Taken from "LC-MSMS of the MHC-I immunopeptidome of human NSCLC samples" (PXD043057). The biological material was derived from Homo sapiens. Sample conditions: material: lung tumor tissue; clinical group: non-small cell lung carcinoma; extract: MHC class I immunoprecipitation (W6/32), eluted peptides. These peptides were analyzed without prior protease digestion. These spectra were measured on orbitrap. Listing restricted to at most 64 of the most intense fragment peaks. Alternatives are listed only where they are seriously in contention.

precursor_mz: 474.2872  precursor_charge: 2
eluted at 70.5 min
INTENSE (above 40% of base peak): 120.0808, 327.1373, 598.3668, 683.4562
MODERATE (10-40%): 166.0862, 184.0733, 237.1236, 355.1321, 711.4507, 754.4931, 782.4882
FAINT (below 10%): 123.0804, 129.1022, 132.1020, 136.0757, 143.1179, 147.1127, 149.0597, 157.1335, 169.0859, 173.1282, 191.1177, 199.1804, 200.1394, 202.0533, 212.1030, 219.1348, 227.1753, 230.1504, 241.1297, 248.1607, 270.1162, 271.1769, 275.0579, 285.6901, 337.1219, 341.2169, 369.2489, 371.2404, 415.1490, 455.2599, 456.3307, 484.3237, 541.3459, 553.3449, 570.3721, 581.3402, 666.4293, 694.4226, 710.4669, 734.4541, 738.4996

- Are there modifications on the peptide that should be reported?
  No, none to report.

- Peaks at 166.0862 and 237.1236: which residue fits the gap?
  Observed 71.0374, residue mass 71.0371, matched to alanine (A).

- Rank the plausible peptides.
  RTILGGIAF
P(correct): 99%

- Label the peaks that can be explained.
  166.0862	y1
237.1236	y2
371.2404	b3
484.3237	b4
541.3459	b5
271.1769	b5²⁺
598.3668	b6
711.4507	b7
782.4882	b8
241.1297	b2-NH3
581.3402	b6-NH3
694.4226	b7-NH3
456.3307	a4
570.3721	a6
683.4562	a7
754.4931	a8
199.1804	int(IL-CO)
227.1753	int(IL)
341.2169	int(ILGG)
120.0808	immonium F

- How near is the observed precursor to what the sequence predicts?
  The theoretical m/z is 474.2873, which gives an error of -0.2 ppm.

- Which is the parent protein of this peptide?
  E3 ubiquitin-protein ligase MARCHF5 (MARCHF5, Q9NX47), residues 237 to 245.

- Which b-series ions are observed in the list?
  b3, b4, b5, b6, b7 and b8.

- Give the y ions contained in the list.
  y1 and y2.